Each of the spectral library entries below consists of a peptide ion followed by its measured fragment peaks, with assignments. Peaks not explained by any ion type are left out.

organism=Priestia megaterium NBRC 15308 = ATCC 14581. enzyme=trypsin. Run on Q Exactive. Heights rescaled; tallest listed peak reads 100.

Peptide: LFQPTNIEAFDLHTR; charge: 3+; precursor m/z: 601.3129
158.09	15	y_1-17
171.11	13	int. PT-28
175.12	100	y_1
181.10	12	int. PT-18
199.11	9	int. PT
216.10	17	int. TN
226.12	8	int. QP
233.16	60	a_2
261.16	10	b_2
276.13	11	int. FQ
276.16	9	y_2
295.14	8	int. PTN-18
313.15	21	int. PTN
413.23	18	y_3
526.31	76	y_4
641.34	23	y_5
788.40	29	y_6
859.44	46	y_7
970.47	16	y_8-18
988.48	38	y_8
Confidence in the match: confident, 99%

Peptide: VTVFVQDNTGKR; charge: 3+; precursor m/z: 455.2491
101.07	9	Imm-Q
120.08	100	Imm-F
173.13	72	a_2
175.12	40	y_1
183.11	28	b_2-18
201.12	33	b_2
219.15	78	int. VF-28
228.13	6	int. VQ
247.14	28	int. VF
282.18	9	b_3-18
360.23	10	y_3
400.70	17	y_7-18^2
461.28	8	y_4
558.30	6	y_5-17
575.33	36	y_5
690.35	32	y_6
801.39	42	y_7-17
818.41	44	y_7
917.48	31	y_8
1064.55	7	y_9
Confidence in the match: confident, 99%